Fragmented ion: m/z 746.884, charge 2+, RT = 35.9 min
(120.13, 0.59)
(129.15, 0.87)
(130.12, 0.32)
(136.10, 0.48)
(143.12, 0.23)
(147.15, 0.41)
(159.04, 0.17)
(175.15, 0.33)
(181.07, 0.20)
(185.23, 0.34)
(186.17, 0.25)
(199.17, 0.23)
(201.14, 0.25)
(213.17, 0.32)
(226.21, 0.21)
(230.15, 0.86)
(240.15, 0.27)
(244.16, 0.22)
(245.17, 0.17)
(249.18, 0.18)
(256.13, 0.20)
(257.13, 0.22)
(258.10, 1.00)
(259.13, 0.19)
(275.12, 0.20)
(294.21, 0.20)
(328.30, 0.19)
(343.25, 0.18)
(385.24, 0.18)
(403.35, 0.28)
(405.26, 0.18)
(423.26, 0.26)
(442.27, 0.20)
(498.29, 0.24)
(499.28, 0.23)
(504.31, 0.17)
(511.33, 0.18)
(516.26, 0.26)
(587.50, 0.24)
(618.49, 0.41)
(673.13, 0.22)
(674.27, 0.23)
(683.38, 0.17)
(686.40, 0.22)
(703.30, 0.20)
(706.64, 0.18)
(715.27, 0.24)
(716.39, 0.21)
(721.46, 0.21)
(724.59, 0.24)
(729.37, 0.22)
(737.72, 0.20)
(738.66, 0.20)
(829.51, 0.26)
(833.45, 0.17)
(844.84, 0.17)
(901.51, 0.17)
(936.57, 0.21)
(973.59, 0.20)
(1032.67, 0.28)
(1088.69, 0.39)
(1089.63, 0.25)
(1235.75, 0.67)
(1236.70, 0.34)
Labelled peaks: 147.15 y1 +K, 275.12 y2 +Q, 403.35 y3 +K, 587.50 y5 +AL, 829.51 y7 +LE, 1088.69 y10 +GSD, 1235.75 y11 +F, 618.49 y11++, 129.15 b1 +(cam)-A, 258.10 b2 +E, 405.26 b3 +F, 385.24 y3-H2O, 240.15 b2-H2O, 230.15 a2, 120.13 Imm-F, 1089.63 y10 iso1, 1236.70 y11 iso1
Ranking:
#1 (cam)-AEFGSDLEALKQK 0.85
Modified residues: carbamidomethylation on the N-terminus
Theoretical neutral mass: 1491.7569 Da
Explained intensity: 41%
Bonds covered: 8 of 12
Organism: Exaiptasia diaphana
Neutral mass: 1491.753 Da
Residues the ladder does not order: G4-D6, L7-E8, A9-L10

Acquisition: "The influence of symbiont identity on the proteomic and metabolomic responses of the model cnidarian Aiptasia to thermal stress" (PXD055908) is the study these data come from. The material is from Exaiptasia diaphana. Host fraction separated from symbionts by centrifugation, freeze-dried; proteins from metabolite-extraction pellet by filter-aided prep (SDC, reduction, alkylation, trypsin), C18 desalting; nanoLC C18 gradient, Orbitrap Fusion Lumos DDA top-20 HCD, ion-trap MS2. Sample details: material: host tissue fraction (symbionts removed). The proteins underwent trypsin digestion. Instrument used: Orbitrap Fusion Lumos. Fragmentation used: HCD. Low-resolution MS/MS; allow 0.5 m/z on fragment masses.